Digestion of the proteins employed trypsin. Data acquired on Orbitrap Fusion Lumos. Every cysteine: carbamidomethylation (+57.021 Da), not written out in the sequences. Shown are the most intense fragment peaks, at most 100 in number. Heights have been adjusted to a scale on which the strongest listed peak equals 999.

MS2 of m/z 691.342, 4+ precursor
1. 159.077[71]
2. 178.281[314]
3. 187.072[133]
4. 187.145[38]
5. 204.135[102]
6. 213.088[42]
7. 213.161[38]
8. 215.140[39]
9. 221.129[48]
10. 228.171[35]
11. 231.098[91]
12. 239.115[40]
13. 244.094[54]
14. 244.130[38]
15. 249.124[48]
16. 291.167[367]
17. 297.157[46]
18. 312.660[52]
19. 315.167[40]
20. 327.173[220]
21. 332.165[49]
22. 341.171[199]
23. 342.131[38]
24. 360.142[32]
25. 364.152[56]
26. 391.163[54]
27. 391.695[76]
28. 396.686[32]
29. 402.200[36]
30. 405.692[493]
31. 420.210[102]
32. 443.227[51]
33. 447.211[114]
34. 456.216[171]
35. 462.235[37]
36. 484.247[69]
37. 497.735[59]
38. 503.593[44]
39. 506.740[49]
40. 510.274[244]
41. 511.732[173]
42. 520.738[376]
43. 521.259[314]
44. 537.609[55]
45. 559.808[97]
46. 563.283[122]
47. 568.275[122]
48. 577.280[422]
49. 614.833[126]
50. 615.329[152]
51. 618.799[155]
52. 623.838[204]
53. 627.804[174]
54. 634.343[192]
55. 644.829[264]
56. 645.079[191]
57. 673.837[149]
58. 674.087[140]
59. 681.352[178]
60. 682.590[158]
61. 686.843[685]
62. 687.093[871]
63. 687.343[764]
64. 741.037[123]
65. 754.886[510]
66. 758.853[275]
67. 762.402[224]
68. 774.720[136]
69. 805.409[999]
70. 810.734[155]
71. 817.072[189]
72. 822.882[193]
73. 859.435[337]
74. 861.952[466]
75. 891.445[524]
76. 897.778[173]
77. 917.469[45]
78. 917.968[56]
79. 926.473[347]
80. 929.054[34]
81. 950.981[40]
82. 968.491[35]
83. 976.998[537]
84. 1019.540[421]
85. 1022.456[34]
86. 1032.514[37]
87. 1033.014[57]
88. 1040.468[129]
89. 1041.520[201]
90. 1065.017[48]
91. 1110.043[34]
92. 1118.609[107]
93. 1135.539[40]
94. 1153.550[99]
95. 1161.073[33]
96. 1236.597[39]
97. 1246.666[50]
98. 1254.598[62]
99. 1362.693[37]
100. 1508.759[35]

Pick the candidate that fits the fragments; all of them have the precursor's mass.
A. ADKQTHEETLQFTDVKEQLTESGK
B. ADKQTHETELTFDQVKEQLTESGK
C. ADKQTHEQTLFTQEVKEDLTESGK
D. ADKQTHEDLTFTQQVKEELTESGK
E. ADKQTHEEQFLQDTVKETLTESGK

Result: B, ADKQTHETELTFDQVKEQLTESGK. Matched b and y ions by option: 30 for A, 41 for B, 19 for C, 17 for D and 17 for E.

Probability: 99%
Matched peaks:
* 159.077 = a2
* 187.072 = b2
* 187.145 = internal-LT-CO
* 204.135 = y2
* 213.088 = internal-ET-H2O
* 215.140 = internal-LT
* 221.129 = internal-TF-CO
* 228.171 = internal-VK
* 231.098 = internal-ET
* 239.115 = internal-TH
* 244.094 = internal-DQ
* 244.130 = internal-DK
* 249.124 = internal-TF
* 291.167 = y3
* 297.157 = b3-H2O
* 315.167 = b3
* 332.165 = b6-H2O²⁺
* 341.171 = b6²⁺
* 342.131 = internal-ETE-H2O
* 360.142 = internal-ETE
* 364.152 = internal-TFD
* 391.163 = internal-FDQ
* 396.686 = b7-H2O²⁺
* 402.200 = y4-H2O
* 405.692 = b7²⁺
* 420.210 = y4
* 443.227 = b4
* 447.211 = b8-H2O²⁺
* 456.216 = b8²⁺
* 503.593 = y13³⁺
* 510.274 = y9²⁺
* 511.732 = b9-H2O²⁺
* 520.738 = b9²⁺
* 521.259 = y5
* 559.808 = y10²⁺
* 568.275 = b10-H2O²⁺
* 577.280 = b10²⁺
* 614.833 = y11-H2O²⁺
* 615.329 = y11-NH3²⁺
* 618.799 = b11-H2O²⁺
* 623.838 = y11²⁺
* 627.804 = b11²⁺
* 634.343 = y6
* 644.829 = y22⁴⁺
* 645.079 = y22⁴⁺ isotope
* 681.352 = y12²⁺
* 686.843 = precursor-H2O⁴⁺
* 687.093 = precursor-NH3⁴⁺
* 687.343 = precursor-NH3⁴⁺ isotope
* 754.886 = y13²⁺
* 758.853 = b13²⁺
* 762.402 = y7
* 805.409 = y14²⁺
* 822.882 = b14²⁺
* 859.435 = y22³⁺
* 861.952 = y15²⁺
* 891.445 = y8
* 897.778 = y23³⁺
* 917.469 = y16-H2O²⁺
* 917.968 = y16-NH3²⁺
* 926.473 = y16²⁺
* 968.491 = y17-NH3²⁺
* 976.998 = y17²⁺
* 1019.540 = y9
* 1022.456 = b9-H2O
* 1032.514 = y18-H2O²⁺
* 1033.014 = y18-NH3²⁺
* 1040.468 = b9
* 1041.520 = y18²⁺
* 1065.017 = b18²⁺
* 1110.043 = y19²⁺
* 1118.609 = y10
* 1135.539 = b10-H2O
* 1153.550 = b10
* 1236.597 = b21²⁺
* 1246.666 = y11
* 1254.598 = b11
* 1508.759 = y13